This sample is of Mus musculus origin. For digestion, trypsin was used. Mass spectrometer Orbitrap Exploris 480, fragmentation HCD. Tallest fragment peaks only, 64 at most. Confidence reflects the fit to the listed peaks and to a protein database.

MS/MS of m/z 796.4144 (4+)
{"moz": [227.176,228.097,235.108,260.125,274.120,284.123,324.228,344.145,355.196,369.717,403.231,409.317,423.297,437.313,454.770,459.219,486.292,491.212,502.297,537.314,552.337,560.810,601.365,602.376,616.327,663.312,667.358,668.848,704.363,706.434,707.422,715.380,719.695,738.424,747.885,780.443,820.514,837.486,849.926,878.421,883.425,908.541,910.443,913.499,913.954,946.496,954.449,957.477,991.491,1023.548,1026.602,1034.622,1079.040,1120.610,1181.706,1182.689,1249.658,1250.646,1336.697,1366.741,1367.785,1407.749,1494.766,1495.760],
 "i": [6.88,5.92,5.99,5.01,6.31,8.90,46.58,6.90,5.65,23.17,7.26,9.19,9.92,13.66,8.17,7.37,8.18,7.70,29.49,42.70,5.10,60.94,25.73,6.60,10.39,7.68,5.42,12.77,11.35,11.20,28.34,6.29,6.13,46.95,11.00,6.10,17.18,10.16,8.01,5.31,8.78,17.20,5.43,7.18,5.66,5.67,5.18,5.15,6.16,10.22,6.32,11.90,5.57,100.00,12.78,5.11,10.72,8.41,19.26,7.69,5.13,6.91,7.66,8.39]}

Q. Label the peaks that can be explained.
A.
1120.610: y10
560.810: y10^2+
738.424: y6
324.228: b3
502.297: y4
601.365: y5
369.717: y6^2+
1336.697: y12
908.541: y8
437.313: b4
668.848: y12^2+
704.363: y13^2+
747.885: y14^2+
1249.658: y11
616.327: y11-H2O^2+
1023.548: y9
837.486: y7
423.297: internal PLIV
409.317: a4
284.123: internal PDA
1495.760: b29-H2O^2+
454.770: y8^2+
849.926: y16^2+
491.212: internal VEDF
1494.766: y14
403.231: y3
1407.749: y13
344.145: internal VED
227.176: internal LI
1026.602: b9
991.491: y28^3+
719.695: y21^3+
780.443: b7
235.108: internal FS
913.954: y18^2+
1079.040: y21^2+
957.477: y19^2+
552.337: internal PLIVE

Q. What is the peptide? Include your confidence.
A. LPLIVEDFVKDSGAGFSASEPDAVHVVLDR (99%)